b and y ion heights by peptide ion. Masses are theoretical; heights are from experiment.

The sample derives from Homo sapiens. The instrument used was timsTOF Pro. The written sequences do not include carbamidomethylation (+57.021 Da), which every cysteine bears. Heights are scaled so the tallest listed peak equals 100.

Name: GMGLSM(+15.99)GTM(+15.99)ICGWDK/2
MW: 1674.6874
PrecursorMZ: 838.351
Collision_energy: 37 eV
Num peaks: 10
246.091 100 b3
505.241 48 y4
650.264 54 b7
665.271 88 y5
751.311 22 b8
778.355 29 y6
1026.438 64 y8
1083.460 32 y9
1230.495 31 y10
1317.527 31 y11

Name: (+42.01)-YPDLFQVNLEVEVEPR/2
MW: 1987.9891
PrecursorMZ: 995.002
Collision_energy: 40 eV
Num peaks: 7
272.172 97 y2
678.313 90 b5
728.394 99 y6
806.372 100 b6
857.436 95 y7
1132.567 83 b9
1360.678 50 b11

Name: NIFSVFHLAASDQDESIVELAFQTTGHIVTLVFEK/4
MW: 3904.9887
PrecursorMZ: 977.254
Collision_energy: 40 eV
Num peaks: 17
375.203 33 b3
522.292 79 y4
651.828 62 b12^2
708.372 58 b6
810.443 55 y14^2
845.430 41 b7
845.962 87 y15^2
881.408 61 b16^2
902.504 65 y16^2
937.950 100 b17^2
958.515 53 b8
967.025 78 y17^2
1016.559 44 y18^2
1073.101 64 y19^2
1100.589 55 b10
1116.617 71 y20^2
1142.657 53 y10

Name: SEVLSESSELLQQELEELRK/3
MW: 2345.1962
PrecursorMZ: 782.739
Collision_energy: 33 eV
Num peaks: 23
217.082 100 b2
316.150 17 b3
416.298 29 y3
429.234 38 b4
516.266 7 b5
545.341 17 y4
586.817 35 y9^2
643.359 26 y10^2
645.309 22 b6
674.383 16 y5
699.901 54 y11^2
764.422 35 y12^2
787.467 17 y6
807.938 41 y13^2
819.373 53 b8
851.455 37 y14^2
915.976 56 y15^2
916.510 3 y7
959.492 20 y16^2
1016.034 47 y17^2
1044.568 36 y8
1065.568 31 y18^2
1172.627 16 y9

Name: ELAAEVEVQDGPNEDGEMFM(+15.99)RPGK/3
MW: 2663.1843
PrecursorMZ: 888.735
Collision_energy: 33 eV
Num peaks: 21
243.134 60 b2
301.187 71 y3
314.171 52 b3
385.208 42 b4
514.251 68 b5
534.752 57 y9^2
613.319 46 b6
742.362 50 b7
751.392 42 y6
762.334 60 y13^2
790.845 53 y14^2
841.430 34 b8
848.359 89 y15^2
912.388 43 y16^2
961.922 100 y17^2
1026.443 54 y18^2
1068.496 70 y9
1075.978 48 y19^2
1084.516 33 b10
1140.499 48 y20^2
1211.536 35 y22^2

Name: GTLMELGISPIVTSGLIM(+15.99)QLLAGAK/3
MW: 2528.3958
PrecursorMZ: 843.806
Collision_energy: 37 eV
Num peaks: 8
480.781 81 y9^2
532.244 36 b5
700.435 41 y7
814.476 57 y16^2
815.433 100 b8
847.471 89 y8
902.465 7 b9
1073.639 86 y10

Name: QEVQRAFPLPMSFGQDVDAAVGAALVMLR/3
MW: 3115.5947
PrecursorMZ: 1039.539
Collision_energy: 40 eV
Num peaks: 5
518.312 100 y4
649.340 56 b11^2
859.442 80 b7
965.978 76 b17^2
1129.587 45 y22^2

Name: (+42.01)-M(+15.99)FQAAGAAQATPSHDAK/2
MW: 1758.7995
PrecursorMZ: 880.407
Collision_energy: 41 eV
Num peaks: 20
333.177 45 y3
337.122 44 b2
465.180 70 b3
470.236 53 y4
536.217 100 b4
557.268 68 y5
607.254 36 b5
654.321 60 y6
664.276 65 b6
735.313 41 b7
755.368 64 y7
806.350 78 b8
826.405 71 y8
954.464 62 y9
1005.446 42 b10
1025.501 54 y10
1106.494 30 b11
1153.560 38 y12
1224.597 67 y13
1295.634 23 y14

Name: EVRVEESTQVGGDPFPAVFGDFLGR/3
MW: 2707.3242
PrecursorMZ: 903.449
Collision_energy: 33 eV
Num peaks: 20
455.743 36 y8^2
492.293 32 y4
529.759 25 b9^2
539.788 100 y10^2
579.293 48 b10^2
661.848 70 y12^2
664.341 19 y6
693.828 27 b13^2
719.362 42 y13^2
811.410 22 y7
815.889 29 b15^2
825.917 23 y16^2
940.471 43 y18^2
949.468 28 b18^2
981.515 4 y9
1078.568 34 y10
1113.029 47 y21^2
1157.580 3 b10
1322.689 25 y12
1386.650 14 b13